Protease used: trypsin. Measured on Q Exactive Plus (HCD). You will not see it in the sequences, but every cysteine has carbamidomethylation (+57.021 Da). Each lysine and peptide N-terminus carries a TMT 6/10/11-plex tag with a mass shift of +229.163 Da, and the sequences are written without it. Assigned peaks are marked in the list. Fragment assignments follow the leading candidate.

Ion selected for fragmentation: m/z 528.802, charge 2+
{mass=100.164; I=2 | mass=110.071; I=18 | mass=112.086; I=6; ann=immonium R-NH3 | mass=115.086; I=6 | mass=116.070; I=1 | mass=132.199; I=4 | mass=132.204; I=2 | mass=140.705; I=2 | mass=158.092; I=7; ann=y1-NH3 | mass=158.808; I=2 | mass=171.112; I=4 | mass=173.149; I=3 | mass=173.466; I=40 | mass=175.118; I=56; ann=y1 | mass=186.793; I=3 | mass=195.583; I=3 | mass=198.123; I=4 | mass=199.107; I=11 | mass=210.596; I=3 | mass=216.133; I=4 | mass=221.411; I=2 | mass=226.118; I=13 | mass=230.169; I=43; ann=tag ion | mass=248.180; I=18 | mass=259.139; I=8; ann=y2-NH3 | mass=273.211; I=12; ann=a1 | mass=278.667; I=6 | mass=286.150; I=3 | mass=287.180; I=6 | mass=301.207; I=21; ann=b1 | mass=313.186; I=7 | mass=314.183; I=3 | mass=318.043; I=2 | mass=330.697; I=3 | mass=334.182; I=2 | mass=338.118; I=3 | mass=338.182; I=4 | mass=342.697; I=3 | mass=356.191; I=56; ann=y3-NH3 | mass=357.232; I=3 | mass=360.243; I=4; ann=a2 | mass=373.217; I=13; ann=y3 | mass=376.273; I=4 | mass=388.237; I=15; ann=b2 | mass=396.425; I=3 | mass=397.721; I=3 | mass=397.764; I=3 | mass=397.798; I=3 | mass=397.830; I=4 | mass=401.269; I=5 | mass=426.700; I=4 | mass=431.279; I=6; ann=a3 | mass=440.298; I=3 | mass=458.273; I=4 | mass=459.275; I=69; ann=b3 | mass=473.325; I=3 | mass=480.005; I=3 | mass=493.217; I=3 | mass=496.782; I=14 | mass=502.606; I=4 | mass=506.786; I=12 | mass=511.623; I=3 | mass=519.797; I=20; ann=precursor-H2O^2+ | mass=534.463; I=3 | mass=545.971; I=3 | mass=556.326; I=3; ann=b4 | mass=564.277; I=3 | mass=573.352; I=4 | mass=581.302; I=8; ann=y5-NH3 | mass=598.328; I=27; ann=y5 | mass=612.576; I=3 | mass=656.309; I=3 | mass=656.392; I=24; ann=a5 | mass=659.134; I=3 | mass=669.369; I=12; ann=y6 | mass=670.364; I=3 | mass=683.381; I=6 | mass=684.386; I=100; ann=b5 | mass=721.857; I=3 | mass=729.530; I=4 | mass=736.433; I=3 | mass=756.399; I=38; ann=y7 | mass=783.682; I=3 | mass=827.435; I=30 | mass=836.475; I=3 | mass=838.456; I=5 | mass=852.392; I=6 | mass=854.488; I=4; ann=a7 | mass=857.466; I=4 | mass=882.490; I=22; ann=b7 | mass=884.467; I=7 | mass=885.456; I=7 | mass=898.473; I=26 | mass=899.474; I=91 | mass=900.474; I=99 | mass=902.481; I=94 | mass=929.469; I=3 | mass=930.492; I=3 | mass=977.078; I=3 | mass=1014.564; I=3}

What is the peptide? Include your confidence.
1. ASAPQPTR, high

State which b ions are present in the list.
b1, b2, b3, b4, b5 and b7.

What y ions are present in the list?
y1, y3, y5, y6 and y7.

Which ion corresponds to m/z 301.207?
The ion b1 accounts for m/z 301.207: the first residue (A), charge 1+.

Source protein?
Large ribosomal subunit protein uL6m (CTHT_0043460, G0S8U5, Chaetomium thermophilum), residues 203 to 210.